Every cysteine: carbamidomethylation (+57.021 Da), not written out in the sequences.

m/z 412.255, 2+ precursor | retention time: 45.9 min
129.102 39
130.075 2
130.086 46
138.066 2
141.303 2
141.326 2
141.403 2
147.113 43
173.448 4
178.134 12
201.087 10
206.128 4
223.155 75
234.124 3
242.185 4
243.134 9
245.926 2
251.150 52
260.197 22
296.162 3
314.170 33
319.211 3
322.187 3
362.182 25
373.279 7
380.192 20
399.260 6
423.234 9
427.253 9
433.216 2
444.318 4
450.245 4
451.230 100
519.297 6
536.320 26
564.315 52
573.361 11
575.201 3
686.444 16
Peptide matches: {"HLEALLK": 0.50, "HIEALLK": 0.50}
Measured neutral mass: 822.495 Da
What each peak is for the leading candidate: 147.113 = y1 +K, 260.197 = y2 +L, 373.279 = y3 +L, 444.318 = y4 +A, 573.361 = y5 +E, 686.444 = y6 +L, 251.150 = b2 +HL, 380.192 = b3 +E, 451.230 = b4 +A, 564.315 = b5 +L, 129.102 = y1-H2O, 130.086 = y1-NH3, 242.185 = y2-H2O, 362.182 = b3-H2O, 433.216 = b4-H2O, 223.155 = a2, 423.234 = a4, 536.320 = a5, 201.087 = int. EA, 243.134 = int. LE, 296.162 = int. LEA-H2O, 314.170 = int. LEA, 427.253 = int. LEAL

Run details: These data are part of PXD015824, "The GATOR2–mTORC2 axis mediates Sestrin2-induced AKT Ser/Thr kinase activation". The sample originates from Homo sapiens. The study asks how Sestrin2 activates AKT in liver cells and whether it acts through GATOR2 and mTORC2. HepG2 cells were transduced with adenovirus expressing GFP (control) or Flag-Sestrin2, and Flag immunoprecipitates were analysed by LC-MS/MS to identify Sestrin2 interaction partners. Sample conditions: strain: HepG2; material: cell lysate; extract: anti-Flag pull-down; time: 24 h after adenovirus. Digestion: trypsin. The spectra come from Orbitrap Fusion, and fragmentation was by HCD.